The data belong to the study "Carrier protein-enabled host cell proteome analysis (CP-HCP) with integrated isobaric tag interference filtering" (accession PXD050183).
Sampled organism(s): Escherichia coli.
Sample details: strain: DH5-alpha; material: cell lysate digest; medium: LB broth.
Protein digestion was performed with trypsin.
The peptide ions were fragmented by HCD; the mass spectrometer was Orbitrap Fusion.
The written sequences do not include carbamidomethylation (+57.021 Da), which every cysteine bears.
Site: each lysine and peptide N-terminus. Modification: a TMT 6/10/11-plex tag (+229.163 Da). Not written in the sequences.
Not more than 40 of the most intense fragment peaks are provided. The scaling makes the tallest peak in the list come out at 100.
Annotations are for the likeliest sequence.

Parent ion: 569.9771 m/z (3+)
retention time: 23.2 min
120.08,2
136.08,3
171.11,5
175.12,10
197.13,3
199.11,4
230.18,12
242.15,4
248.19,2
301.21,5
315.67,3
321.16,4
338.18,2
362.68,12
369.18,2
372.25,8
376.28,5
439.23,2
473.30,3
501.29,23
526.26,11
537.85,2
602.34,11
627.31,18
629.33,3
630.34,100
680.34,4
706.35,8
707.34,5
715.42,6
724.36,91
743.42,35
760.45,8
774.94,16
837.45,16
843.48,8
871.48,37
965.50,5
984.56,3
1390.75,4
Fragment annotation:
- 630.34: b4
- 724.36: y6
- 871.48: b6
- 743.42: b5
- 627.31: y5
- 837.45: y7
- 362.68: y6 2+
- 526.26: y4
- 175.12: y1
- 843.48: a6
- 706.35: y6-H2O
- 707.34: y6-NH3
- 171.11: internal-PT-CO
- 965.50: y8
- 242.15: internal-LQ
- 321.16: y2-NH3
- 199.11: internal-PT
- 136.08: imm(Y)
- 984.56: b7
- 439.23: y3
- 338.18: y2
Assignment: AAEELQLPTSTYR (firm, 99%)
Molecular formula: C72[13C]4H123N18[15N]O25; Share of listed intensity explained: 76%; Source protein: Formate-dependent phosphoribosylglycinamide formyltransferase (purT, Q8XCJ9); Organism: Escherichia coli; Neutral mass: 1706.909 Da; Termini: one end was not made by the enzyme; Order taken from the database: A1-E4